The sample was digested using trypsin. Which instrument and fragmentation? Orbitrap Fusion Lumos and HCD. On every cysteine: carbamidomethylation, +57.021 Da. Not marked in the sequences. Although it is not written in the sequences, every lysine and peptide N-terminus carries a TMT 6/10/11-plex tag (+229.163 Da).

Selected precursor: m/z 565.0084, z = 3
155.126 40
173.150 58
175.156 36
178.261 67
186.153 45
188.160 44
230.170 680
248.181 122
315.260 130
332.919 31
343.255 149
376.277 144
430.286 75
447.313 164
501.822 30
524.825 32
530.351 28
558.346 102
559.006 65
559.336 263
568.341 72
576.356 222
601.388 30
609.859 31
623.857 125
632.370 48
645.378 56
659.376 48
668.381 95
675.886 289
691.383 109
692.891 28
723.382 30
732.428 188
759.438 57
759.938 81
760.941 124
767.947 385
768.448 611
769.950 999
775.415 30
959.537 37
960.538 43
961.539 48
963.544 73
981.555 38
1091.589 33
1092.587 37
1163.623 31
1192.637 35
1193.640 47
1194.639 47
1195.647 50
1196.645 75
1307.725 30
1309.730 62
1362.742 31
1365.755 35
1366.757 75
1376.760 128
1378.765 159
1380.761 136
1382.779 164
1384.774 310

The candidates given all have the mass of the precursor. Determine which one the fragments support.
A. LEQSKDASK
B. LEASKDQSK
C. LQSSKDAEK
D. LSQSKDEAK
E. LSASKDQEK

Option D: LSQSKDEAK. Matched b and y ions: 4 for A, 4 for B, 12 for C, 16 for D and 6 for E.

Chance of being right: 99%
Fragment assignments: 230.170 (cleaved tag), 675.886 (y8++), 559.336 (b6++), 576.356 (y3+), 447.313 (y2+), 343.255 (b1+), 376.277 (y1+), 315.260 (a1+), 623.857 (b7++), 691.383 (y4+), 558.346 (b3+), 430.286 (b2+), 568.341 (y6++), 559.006 (precursor-H2O+++), 645.378 (b4+), 632.370 (y7++), 659.376 (b8++), 524.825 (y5++), 501.822 (b5++), 530.351 (a3+)